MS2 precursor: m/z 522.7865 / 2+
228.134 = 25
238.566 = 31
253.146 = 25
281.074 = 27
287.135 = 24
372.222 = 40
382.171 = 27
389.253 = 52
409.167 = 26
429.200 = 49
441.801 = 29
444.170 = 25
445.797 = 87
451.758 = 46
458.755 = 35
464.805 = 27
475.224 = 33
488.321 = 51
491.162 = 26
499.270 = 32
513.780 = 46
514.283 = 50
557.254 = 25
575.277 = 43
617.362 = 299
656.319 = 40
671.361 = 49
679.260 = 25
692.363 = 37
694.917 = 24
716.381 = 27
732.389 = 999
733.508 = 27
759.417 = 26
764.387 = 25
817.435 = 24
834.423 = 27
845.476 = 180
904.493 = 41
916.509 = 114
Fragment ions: 389.253 y3 +LTR, 488.321 y4 +V, 617.362 y5 +E, 732.389 y6 +D, 845.476 y7 +I, 916.509 y8 +A, 458.755 y8++, 557.254 b6, 656.319 b7 +V, 372.222 y3-NH3, 513.780 precursor-H2O++, 514.283 precursor-NH3++, 429.200 internal-AIDE
Assignment: GAAIDEVLTR
Estimated probability: 99%
Also possible: none found
Modified residues: none
Formula: C44H77N13O16
Monoisotopic mass: 1043.5611 Da
Mass error: -2.6 ppm
Share of listed intensity explained: 70%
Bond coverage: 6 of 9
Organism: Caulobacter vibrioides
Neutral mass: 1043.558 Da
Cleavage: one end was not made by the enzyme
Order taken from the database: G1-A2, L8-R10

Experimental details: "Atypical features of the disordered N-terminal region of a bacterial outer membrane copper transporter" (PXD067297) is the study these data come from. Organism: Caulobacter vibrioides NA1000. Recorded for this sample: strain: NA1000; medium: PYE. Digestion protease: trypsin. Source instrument: timsTOF Pro.